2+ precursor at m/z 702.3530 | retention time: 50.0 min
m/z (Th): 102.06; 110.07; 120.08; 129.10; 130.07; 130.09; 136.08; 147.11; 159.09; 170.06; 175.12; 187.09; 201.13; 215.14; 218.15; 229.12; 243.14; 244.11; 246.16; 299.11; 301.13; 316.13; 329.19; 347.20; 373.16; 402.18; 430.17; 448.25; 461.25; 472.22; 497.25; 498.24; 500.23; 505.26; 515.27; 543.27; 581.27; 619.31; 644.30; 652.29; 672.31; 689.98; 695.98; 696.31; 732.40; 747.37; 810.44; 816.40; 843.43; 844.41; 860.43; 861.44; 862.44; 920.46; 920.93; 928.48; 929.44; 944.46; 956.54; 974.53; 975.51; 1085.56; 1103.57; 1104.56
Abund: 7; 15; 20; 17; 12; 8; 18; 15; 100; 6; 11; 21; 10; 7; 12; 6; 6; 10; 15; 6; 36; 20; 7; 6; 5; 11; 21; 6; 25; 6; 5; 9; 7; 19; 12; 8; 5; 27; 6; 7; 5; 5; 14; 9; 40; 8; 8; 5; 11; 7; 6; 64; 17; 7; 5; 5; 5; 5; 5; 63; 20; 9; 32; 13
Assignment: GGWELELNGTEAK
Confidence: 99%
Calculated monoisotopic mass: 1402.6729 Da | Error: +13.2 ppm | Share of listed intensity explained: 62% | Cleavages seen: 10 of 12 | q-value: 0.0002 | Protein: Complement component 1 Q subcomponent-binding protein, mitochondrial (C1QBP, Q07021) | Organism: Homo sapiens | Specificity: one end was not made by the enzyme | Order taken from the database: G1-W3
Fragment annotation: 102.06 = immonium E; 129.10 = y1-H2O; 130.09 = y1-NH3; 147.11 = y1; 159.09 = immonium W; 201.13 = y2-NH3; 215.14 = int(EL-CO); 218.15 = y2; 243.14 = int(EL); 244.11 = int(GW); 301.13 = b3; 316.13 = int(WE); 329.19 = y3-H2O; 347.20 = y3; 430.17 = b4; 448.25 = y4; 505.26 = y5; 515.27 = a5; 543.27 = b5; 619.31 = y6; 672.31 = b6; 732.40 = y7; 843.43 = y8-H2O; 844.41 = y8-NH3; 861.44 = y8; 974.53 = y9; 1085.56 = y10-H2O; 1103.57 = y10

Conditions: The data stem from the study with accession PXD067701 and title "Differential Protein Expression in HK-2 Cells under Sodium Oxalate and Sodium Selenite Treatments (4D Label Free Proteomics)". Material from Homo sapiens was analysed. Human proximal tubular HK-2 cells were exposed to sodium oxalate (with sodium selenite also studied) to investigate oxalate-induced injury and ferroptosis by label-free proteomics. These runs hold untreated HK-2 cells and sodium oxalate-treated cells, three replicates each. Sample details: strain: HK-2; material: cells. The protease here was trypsin. These are HCD spectra acquired on Q Exactive.